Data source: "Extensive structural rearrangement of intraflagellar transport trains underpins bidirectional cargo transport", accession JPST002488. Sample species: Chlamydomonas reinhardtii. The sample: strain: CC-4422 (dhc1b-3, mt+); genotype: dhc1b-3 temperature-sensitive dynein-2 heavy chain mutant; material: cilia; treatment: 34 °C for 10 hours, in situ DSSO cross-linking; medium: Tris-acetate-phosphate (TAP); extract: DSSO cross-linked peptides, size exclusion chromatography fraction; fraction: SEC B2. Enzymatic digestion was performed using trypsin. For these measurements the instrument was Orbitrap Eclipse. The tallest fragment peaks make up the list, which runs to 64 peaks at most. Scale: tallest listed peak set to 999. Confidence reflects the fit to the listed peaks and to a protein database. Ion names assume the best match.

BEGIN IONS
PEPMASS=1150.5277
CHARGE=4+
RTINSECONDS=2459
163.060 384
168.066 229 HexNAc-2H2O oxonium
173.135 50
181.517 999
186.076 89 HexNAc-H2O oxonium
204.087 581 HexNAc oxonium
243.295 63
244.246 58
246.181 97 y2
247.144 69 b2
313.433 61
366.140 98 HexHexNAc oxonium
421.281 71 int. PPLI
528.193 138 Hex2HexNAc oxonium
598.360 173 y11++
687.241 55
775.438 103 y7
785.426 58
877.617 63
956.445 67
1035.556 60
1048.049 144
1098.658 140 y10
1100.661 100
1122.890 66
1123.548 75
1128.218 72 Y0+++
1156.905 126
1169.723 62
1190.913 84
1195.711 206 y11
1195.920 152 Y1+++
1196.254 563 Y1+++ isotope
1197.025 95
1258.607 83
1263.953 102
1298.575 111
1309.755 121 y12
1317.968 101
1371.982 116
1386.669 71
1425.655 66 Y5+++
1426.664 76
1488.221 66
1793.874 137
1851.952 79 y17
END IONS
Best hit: VFVHEFN[Glycan:HexNAc2Hex5]ETADNKPSDQDNPPLIMAVLDVK - 0.90
Mods: an N-glycan of composition HexNAc2Hex5 on N7 | Mass error: +0.8 ppm | Intensity explained: 46% | Bond coverage: 7 of 29 | From protein: Peptidase M11 gametolysin domain-containing protein (CHLRE_06g278165v5, A0A2K3DP12) | Organism: Chlamydomonas reinhardtii | Measured neutral mass: 4598.082 Da